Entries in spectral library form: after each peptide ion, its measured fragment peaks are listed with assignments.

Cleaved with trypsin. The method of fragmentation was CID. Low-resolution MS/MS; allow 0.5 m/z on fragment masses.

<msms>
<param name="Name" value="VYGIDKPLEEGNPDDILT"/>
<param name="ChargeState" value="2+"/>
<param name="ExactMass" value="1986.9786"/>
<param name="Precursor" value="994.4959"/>
<mz>454.32 477.31 527.30 554.35 566.93 637.42 655.41 673.36 674.32 691.37 696.46 738.87 742.72 747.84 756.39 768.55 770.39 780.77 784.89 795.22 804.79 813.37 821.77 822.45 829.56 831.91 833.68 836.01 842.05 843.45 844.43 852.13 854.56 861.27 862.36 864.48 865.87 869.61 870.44 877.40 878.52 886.53 894.85 906.45 917.44 918.97 926.31 935.16 936.71 945.01 946.07 954.61 963.21 965.24 970.90 972.86 973.76 975.45 976.63 977.51 1015.63 1043.53 1053.58 1123.46 1129.58 1144.62 1145.69 1170.51 1179.65 1183.56 1186.12 1189.46 1201.40 1216.60 1217.55 1228.82 1229.64 1265.81 1275.64 1294.24 1297.39 1298.65 1312.67 1313.45 1315.60 1316.61 1319.37 1376.62 1399.81 1416.06 1430.49 1433.06 1440.67 1456.55 1493.58 1527.54 1529.49 1537.81 1555.80 1642.64</mz>
<rel_int>0.044 0.051 0.041 0.059 0.048 0.050 0.118 0.662 0.175 0.059 0.045 0.051 0.085 0.070 0.049 0.075 0.044 0.051 0.051 0.068 0.056 0.081 0.179 0.155 0.082 0.059 0.047 0.104 0.066 0.043 0.058 0.041 0.040 0.060 0.044 0.125 0.070 0.198 0.060 0.083 0.270 0.070 0.061 0.064 0.132 0.061 0.466 0.291 0.054 0.110 0.091 0.095 0.074 0.049 0.067 0.131 0.156 0.075 0.292 0.100 0.134 0.110 0.130 0.041 0.044 0.110 0.083 0.068 0.112 0.044 0.056 0.051 0.047 0.057 0.131 0.078 0.097 0.119 0.047 0.105 0.088 0.081 0.085 0.044 1.000 0.310 0.040 0.051 0.040 0.041 0.041 0.042 0.180 0.081 0.048 0.056 0.040 0.074 0.050 0.078</rel_int>
<ion>"" "" "" "" "" "" "y6-H2O" "y6" "y6 isotope" "" "" "" "" "" "b7-NH3" "" "y7-NH3" "" "" "" "" "" "" "" "" "" "" "" "" "" "y8" "" "" "" "" "" "" "" "" "" "b16++" "b8" "" "" "" "" "" "b17++" "" "y17++" "" "" "" "" "" "" "" "" "" "" "b9" "" "" "" "" "b10" "b10 isotope" "" "" "b11-H2O" "" "" "" "" "" "" "" "" "" "" "" "b12-NH3" "y12" "" "b12" "b12 isotope" "" "" "" "" "" "" "y13" "" "" "" "" "y14-H2O" "y14" "b15"</ion>
</msms>
P(correct): 99%

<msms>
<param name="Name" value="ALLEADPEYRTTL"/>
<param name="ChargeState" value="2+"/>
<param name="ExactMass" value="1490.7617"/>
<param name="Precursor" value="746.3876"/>
<mz>314.23 357.22 395.10 427.32 439.31 490.30 498.35 504.34 510.37 524.29 578.89 579.85 588.14 595.86 599.50 608.24 613.26 614.16 615.09 616.02 621.38 624.64 630.43 636.78 638.39 639.53 645.05 645.94 648.17 649.16 650.23 653.49 654.39 658.16 659.07 661.31 662.77 664.07 665.92 666.94 669.45 671.96 673.03 680.74 681.37 689.20 689.96 694.02 695.67 696.61 700.11 705.04 705.98 708.87 714.02 715.06 719.05 723.18 724.22 725.40 726.48 728.27 728.88 731.96 734.37 737.06 737.91 766.34 782.46 823.36 830.52 835.49 861.63 872.43 879.48 880.46 979.40 987.45 988.54 994.52 995.34 1002.57 1065.59 1066.45 1096.78 1117.72 1134.47 1135.61 1158.62 1190.73 1191.80 1194.68 1197.43 1215.23 1245.61 1259.56 1263.61 1264.61 1265.57 1353.56</mz>
<rel_int>0.059 0.100 0.063 0.129 0.050 0.133 0.166 0.112 0.075 0.057 0.056 0.074 0.048 0.560 0.052 0.049 0.354 0.071 0.115 0.063 0.090 0.238 0.136 0.119 0.116 0.061 0.116 0.050 0.053 0.090 0.120 0.138 0.301 0.161 0.110 0.182 0.150 0.088 0.058 0.160 0.048 0.731 0.055 0.354 0.083 0.108 0.069 0.083 0.077 0.056 0.075 0.248 0.059 0.063 0.651 0.168 0.057 0.106 0.096 0.293 0.054 0.580 0.106 0.208 0.091 0.711 0.078 0.059 0.054 0.049 0.050 0.054 0.051 0.063 1.000 0.149 0.108 0.277 0.211 0.464 0.048 0.181 0.330 0.052 0.057 0.051 0.293 0.141 0.090 0.087 0.049 0.186 0.080 0.056 0.064 0.116 0.358 0.268 0.053 0.051</rel_int>
<ion>"" "" "" "b4" "" "y4" "b5" "" "" "" "" "" "" "" "" "" "b6" "b6 isotope" "" "" "" "" "" "" "" "" "" "" "" "" "" "y5" "y11++" "" "" "" "" "" "" "" "" "" "" "" "" "" "" "" "" "" "" "" "" "" "" "" "" "" "" "" "" "" "" "" "" "precursor-H2O++" "" "" "y6" "" "" "" "" "" "y7" "y7 isotope" "" "" "" "y8" "y8 isotope" "b9" "y9" "y9 isotope" "" "" "" "" "b10" "" "" "y10" "" "" "" "b11" "" "" "" ""</ion>
</msms>
P(correct): 99%

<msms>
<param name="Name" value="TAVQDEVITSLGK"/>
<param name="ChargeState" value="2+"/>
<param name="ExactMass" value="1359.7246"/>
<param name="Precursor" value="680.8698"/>
<mz>227.10 228.09 272.14 340.22 382.23 400.18 404.28 427.34 453.24 470.22 497.25 498.25 499.37 500.27 505.26 506.30 522.26 524.11 526.92 534.39 536.56 542.90 545.31 550.27 551.16 557.94 559.18 565.32 566.37 574.32 577.36 580.40 582.28 586.01 587.34 589.11 592.41 594.88 609.09 609.73 613.49 614.52 615.61 617.32 618.48 619.42 622.01 622.91 626.55 627.59 628.29 630.65 631.69 636.49 642.43 644.35 645.33 649.55 653.66 657.57 658.49 659.40 662.68 663.37 664.63 671.62 672.38 717.39 718.44 725.34 743.47 748.40 766.51 818.40 819.57 838.56 846.56 847.31 856.39 857.34 863.53 871.44 913.62 934.51 939.67 957.49 961.49 962.54 1041.32 1045.84 1063.30 1072.55 1073.56 1089.55 1090.59 1157.63 1170.60 1188.75 1189.67 1214.44</mz>
<rel_int>0.055 0.086 0.079 0.029 0.028 0.071 0.095 0.032 0.045 0.027 0.045 0.036 0.035 0.030 0.230 0.053 0.030 0.078 0.034 0.031 0.266 0.035 0.437 0.110 0.033 0.038 0.038 0.079 0.096 0.041 0.076 0.102 0.032 0.133 0.050 0.086 0.033 0.846 0.082 0.035 0.047 0.039 0.032 0.094 0.139 0.071 0.057 0.062 0.056 0.054 0.099 0.039 0.059 0.162 0.035 0.105 0.063 0.055 0.056 0.040 0.149 0.060 0.273 0.203 0.053 0.260 0.174 0.189 0.032 0.033 0.070 0.085 0.028 0.036 0.040 0.027 0.086 0.027 0.085 0.034 0.056 0.028 0.081 0.092 0.027 0.090 1.000 0.215 0.038 0.027 0.029 0.123 0.036 0.325 0.068 0.060 0.032 0.052 0.045 0.046</rel_int>
<ion>"" "" "b3" "" "b4-H2O" "b4" "y4" "" "" "" "b5-H2O" "" "" "" "y5" "y5 isotope" "" "" "" "" "" "" "y10++" "" "" "" "" "" "" "" "" "" "" "y11-H2O++" "" "" "" "y11++" "" "" "" "" "" "" "y6" "y6 isotope" "" "" "" "" "" "" "" "" "" "b6" "" "" "" "" "" "" "" "" "" "" "" "y7" "y7 isotope" "b7-H2O" "b7" "" "" "" "" "" "y8" "" "b8" "b8 isotope" "" "" "" "" "" "b9" "y9" "y9 isotope" "" "" "" "y10-NH3" "y10-NH3 isotope" "y10" "y10 isotope" "b11" "y11-H2O" "" "" ""</ion>
</msms>
P(correct): 99%